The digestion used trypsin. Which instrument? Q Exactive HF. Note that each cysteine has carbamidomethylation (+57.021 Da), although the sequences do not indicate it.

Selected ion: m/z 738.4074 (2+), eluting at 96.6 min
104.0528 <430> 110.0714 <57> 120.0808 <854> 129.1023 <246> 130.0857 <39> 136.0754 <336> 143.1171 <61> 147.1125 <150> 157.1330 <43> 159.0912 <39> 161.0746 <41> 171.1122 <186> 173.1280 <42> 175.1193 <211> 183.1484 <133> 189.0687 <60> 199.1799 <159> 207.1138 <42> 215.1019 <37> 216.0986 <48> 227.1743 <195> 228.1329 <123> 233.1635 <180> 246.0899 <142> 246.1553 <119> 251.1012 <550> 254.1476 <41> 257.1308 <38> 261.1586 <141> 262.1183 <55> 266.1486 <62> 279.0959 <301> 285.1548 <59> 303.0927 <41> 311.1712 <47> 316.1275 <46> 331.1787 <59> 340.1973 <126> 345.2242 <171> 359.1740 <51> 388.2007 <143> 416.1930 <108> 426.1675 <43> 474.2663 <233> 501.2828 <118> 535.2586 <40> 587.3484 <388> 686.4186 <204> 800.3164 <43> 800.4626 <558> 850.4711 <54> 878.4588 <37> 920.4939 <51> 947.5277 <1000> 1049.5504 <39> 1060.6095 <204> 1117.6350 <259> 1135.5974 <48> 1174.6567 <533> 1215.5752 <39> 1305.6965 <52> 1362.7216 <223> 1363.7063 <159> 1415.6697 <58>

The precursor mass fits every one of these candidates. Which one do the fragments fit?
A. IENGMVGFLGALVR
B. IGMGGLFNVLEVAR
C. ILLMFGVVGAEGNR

The peptide is IGMGGLFNVLEVAR (B).

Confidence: 99%
Assignments:
104.0528 → imm M
120.0808 → imm F
143.1171 → a2
161.0746 → int. GM-CO
171.1122 → b2
175.1193 → y1
189.0687 → int. GM
228.1329 → int. GGL
233.1635 → int. LF-CO
246.0899 → int. GMG
246.1553 → y2
261.1586 → int. LF
262.1183 → int. FN
331.1787 → a4
345.2242 → y3
359.1740 → b4
388.2007 → a5
416.1930 → b5
474.2663 → y4
587.3484 → y5
686.4186 → y6
800.4626 → y7
947.5277 → y8
1060.6095 → y9
1117.6350 → y10
1174.6567 → y11
1305.6965 → y12
1362.7216 → y13